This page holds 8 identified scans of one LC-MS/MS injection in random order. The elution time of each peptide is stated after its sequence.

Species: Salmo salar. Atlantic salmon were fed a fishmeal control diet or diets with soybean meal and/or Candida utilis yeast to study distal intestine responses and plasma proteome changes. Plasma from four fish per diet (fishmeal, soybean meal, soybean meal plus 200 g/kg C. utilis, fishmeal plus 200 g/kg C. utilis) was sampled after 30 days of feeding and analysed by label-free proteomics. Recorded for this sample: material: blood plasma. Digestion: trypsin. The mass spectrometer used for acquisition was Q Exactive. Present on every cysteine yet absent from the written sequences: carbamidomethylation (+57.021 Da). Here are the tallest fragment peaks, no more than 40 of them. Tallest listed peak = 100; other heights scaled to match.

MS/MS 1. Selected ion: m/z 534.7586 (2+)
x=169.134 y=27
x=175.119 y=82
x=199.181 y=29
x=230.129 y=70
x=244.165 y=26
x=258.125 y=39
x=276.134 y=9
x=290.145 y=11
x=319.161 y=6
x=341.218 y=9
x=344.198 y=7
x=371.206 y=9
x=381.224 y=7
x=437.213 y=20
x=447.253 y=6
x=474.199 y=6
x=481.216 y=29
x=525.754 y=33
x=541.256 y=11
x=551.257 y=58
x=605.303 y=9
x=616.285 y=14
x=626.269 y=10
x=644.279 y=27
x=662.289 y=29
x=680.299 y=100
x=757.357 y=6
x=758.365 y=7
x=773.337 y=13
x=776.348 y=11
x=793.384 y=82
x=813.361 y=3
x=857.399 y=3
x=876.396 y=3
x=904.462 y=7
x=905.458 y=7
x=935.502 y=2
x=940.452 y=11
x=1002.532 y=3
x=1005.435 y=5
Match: QFIENFDR 99%
Fragment matches: y1 = 175.119, y2 = 290.145, y3 = 437.213, y4 = 551.257, y5 = 680.299, y6 = 793.384, y7 = 940.452, b2 = 276.134, y5-H2O = 662.289, b2-H2O = 258.125, b3-H2O = 371.206, b7-H2O = 876.396, precursor-H2O²⁺ = 525.754
tR = 61.0 min

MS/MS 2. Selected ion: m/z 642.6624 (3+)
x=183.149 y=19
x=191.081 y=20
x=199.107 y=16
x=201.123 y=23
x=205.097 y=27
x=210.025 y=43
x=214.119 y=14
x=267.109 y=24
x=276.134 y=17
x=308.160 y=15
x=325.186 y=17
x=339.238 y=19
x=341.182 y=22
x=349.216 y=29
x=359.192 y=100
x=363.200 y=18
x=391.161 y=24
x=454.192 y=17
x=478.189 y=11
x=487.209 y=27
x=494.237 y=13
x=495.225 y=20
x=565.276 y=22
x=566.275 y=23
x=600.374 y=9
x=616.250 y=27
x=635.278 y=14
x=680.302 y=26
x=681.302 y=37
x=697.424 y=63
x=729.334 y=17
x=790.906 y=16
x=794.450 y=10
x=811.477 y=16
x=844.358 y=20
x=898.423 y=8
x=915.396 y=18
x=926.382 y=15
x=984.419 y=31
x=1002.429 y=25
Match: YWHEIDASLNPLKPDK 99%
Fragment matches: y3 = 359.192, y5 = 600.374, y6 = 697.424, y6²⁺ = 349.216, b3 = 487.209, b4 = 616.250, b5 = 729.334, b6 = 844.358, b7 = 915.396, b8 = 1002.429, y3-H2O = 341.182, b8-H2O = 984.419, SL internal = 201.123, HE internal = 267.109, LNP internal = 325.186, PLK internal = 339.238, WHEI internal = 566.275
tR = 71.4 min

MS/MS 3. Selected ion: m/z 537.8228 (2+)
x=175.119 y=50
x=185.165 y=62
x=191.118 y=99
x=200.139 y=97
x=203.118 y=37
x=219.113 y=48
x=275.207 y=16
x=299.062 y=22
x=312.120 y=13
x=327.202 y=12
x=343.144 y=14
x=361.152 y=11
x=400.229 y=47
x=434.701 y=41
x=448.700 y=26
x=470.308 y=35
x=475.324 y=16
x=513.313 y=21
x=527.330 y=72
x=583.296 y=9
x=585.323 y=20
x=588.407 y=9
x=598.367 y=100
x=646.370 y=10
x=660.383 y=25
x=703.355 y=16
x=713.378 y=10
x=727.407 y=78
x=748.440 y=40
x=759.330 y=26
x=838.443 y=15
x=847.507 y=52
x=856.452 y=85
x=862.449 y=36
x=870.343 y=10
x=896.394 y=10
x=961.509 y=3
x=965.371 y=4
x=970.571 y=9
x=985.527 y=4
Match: NLVCLSLKK 99%
Fragment matches: y2 = 275.207, y4 = 475.324, y5 = 588.407, y6 = 748.440, y7 = 847.507, b3 = 327.202, b5-NH3 = 583.296, a2 = 200.139
tR = 47.8 min

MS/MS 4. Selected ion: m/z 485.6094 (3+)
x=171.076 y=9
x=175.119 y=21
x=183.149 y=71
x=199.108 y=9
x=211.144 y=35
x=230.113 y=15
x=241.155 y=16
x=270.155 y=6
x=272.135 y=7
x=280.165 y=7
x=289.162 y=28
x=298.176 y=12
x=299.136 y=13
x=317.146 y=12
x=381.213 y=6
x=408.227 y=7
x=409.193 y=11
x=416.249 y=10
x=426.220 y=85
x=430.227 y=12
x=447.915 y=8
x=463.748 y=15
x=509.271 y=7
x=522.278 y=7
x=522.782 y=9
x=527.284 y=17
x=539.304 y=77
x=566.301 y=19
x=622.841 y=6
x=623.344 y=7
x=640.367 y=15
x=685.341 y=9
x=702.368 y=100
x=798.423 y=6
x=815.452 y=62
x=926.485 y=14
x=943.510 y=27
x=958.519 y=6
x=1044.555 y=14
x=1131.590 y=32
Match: IPLSTQLYIHNR 99%
Fragment matches: y1 = 175.119, y2 = 289.162, y3 = 426.220, y4 = 539.304, y4²⁺ = 270.155, y5 = 702.368, y6 = 815.452, y6²⁺ = 408.227, y7 = 943.510, y8 = 1044.555, y8²⁺ = 522.782, y9 = 1131.590, y9²⁺ = 566.301, y10²⁺ = 622.841, y11³⁺ = 447.915, b2 = 211.144, b6 = 640.367, y2-NH3 = 272.135, y3-NH3 = 409.193, y4-NH3 = 522.278, y5-NH3 = 685.341, y6-NH3 = 798.423, y7-NH3 = 926.485, y7-NH3²⁺ = 463.748, b6-NH3 = 623.344, a2 = 183.149, TQ internal = 230.113, PLS-H2O internal = 280.165, PLS internal = 298.176, STQ-H2O internal = 299.136, STQ internal = 317.146, LSTQ internal = 430.227, PLSTQ internal = 527.284
tR = 59.7 min

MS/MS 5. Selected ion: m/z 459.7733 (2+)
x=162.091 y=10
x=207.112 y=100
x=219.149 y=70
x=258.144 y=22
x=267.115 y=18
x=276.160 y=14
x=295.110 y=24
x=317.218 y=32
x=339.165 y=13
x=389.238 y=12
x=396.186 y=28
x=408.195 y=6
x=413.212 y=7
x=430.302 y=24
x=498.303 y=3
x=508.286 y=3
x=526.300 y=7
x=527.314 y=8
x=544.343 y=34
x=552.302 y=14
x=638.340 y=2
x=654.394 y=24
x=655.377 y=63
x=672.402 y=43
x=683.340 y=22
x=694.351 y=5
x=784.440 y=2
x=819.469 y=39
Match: VFQNLGLK 99%
Fragment matches: y3 = 317.218, y4 = 430.302, y5 = 544.343, y6 = 672.402, y7 = 819.469, y5-NH3 = 527.314, y6-NH3 = 655.377, a2 = 219.149, QNLG internal = 413.212
tR = 58.4 min

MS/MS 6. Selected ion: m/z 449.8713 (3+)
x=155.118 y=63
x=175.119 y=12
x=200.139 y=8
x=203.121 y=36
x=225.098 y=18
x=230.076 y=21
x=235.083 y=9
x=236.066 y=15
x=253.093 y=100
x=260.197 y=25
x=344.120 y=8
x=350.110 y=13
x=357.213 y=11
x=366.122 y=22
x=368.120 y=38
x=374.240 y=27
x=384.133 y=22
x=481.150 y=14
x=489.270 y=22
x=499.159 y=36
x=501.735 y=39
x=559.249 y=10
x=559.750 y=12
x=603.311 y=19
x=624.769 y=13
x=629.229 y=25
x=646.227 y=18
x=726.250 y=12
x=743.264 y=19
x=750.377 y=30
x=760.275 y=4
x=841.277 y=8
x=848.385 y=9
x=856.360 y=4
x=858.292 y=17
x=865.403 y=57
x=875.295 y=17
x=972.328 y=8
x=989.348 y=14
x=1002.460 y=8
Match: VMDHDFNDNLK 99%
Fragment matches: y2 = 260.197, y3 = 374.240, y4 = 489.270, y5 = 603.311, y6 = 750.377, y7 = 865.403, y8 = 1002.460, y8²⁺ = 501.735, y9²⁺ = 559.249, y10²⁺ = 624.769, y3-NH3 = 357.213, y7-NH3 = 848.385, a2 = 203.121, NDN internal = 344.120, DHD internal = 368.120, MDH internal = 384.133, MDHD internal = 499.159, y9²⁺ 13C = 559.750
tR = 40.6 min

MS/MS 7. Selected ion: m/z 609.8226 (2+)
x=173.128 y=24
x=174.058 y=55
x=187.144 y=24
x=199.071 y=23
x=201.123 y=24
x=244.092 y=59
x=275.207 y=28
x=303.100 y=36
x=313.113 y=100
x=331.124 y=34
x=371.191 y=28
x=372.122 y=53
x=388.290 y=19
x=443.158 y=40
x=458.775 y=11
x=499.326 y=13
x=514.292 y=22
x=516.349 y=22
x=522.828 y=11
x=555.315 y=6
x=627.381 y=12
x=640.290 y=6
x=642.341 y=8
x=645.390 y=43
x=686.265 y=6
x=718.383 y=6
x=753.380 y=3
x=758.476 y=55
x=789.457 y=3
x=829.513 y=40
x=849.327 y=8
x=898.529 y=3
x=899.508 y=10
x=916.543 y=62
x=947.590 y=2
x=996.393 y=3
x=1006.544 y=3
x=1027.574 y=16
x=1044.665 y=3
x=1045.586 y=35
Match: (+42.01)-MESALEQLKK 99%
Fragment matches: y2 = 275.207, y3 = 388.290, y4 = 516.349, y5 = 645.390, y6 = 758.476, y7 = 829.513, y8 = 916.543, y8²⁺ = 458.775, y9 = 1045.586, b1 = 174.058, b2 = 303.100, y4-NH3 = 499.326, y5-H2O = 627.381, y8-H2O = 898.529, y9-H2O = 1027.574, y9-H2O²⁺ = 514.292, b3-H2O = 372.122, b4-H2O = 443.158, LEQ internal = 371.191
tR = 80.8 min

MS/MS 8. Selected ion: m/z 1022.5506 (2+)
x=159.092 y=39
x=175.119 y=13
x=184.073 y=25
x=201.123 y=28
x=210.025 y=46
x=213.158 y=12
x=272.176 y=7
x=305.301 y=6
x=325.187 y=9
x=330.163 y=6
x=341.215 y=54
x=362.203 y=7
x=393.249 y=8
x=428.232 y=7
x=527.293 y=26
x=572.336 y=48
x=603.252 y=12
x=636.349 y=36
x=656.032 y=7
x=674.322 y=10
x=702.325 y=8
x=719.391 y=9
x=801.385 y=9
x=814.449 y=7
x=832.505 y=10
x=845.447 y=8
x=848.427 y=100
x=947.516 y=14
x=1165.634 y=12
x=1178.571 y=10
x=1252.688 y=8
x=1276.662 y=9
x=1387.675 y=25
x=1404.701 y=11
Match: VIQWLQTEVVPDGWFVK 99%
Fragment matches: y3 = 393.249, y5 = 636.349, y7 = 848.427, y8 = 947.516, y11 = 1276.662, y12 = 1404.701, b2 = 213.158, b3 = 341.215, b4 = 527.293, y12-NH3 = 1387.675, TEV internal = 330.163, PDGWF internal = 603.252, PDGWFV internal = 702.325, Imm-W = 159.092
tR = 130.5 min